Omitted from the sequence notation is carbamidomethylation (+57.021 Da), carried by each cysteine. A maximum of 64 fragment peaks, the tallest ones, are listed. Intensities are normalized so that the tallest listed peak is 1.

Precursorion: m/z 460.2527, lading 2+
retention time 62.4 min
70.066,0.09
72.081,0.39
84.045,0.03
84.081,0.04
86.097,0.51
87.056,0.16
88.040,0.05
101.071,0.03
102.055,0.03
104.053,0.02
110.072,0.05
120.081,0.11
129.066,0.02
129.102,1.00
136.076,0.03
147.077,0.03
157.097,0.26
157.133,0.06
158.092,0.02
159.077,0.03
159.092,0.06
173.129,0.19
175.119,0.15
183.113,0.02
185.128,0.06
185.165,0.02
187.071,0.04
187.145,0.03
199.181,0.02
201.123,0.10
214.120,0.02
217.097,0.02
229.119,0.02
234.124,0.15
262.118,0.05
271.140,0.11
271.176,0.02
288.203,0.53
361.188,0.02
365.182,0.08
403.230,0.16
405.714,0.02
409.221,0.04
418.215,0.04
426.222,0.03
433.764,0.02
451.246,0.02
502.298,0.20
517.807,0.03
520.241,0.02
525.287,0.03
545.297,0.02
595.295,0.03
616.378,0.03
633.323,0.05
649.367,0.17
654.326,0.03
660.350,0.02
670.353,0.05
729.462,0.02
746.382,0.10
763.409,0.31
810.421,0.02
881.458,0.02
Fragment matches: y1 at 175.119, y2 at 288.203, y3 at 403.230, y4 at 502.298, y5 at 649.367, y6 at 763.409, b2 at 157.097, b3 at 271.140, y1-NH3 at 158.092, y2-NH3 at 271.176, y6-NH3 at 746.382, a2 at 129.102, precursor-H2O^2 at 451.246, internal DL-CO at 201.123, internal VN at 214.120, internal DL at 229.119, internal NF-CO at 234.124, internal NF at 262.118, internal VNF at 361.188, imm. V at 72.081, imm. L/I at 86.097, imm. N at 87.056, imm. D at 88.040, imm. F at 120.081
Peptide call: GVNFVDLR - 0.99
Calculated monoisotopic mass: 918.4923 Da; Precursor mass error: -1.6 ppm; Neutral mass: 918.491 Da

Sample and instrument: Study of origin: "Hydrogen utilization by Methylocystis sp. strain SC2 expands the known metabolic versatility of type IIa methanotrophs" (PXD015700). The material is from Methylocystis hydrogenophila. The proteins underwent trypsin digestion. Instrument for these spectra: Q Exactive.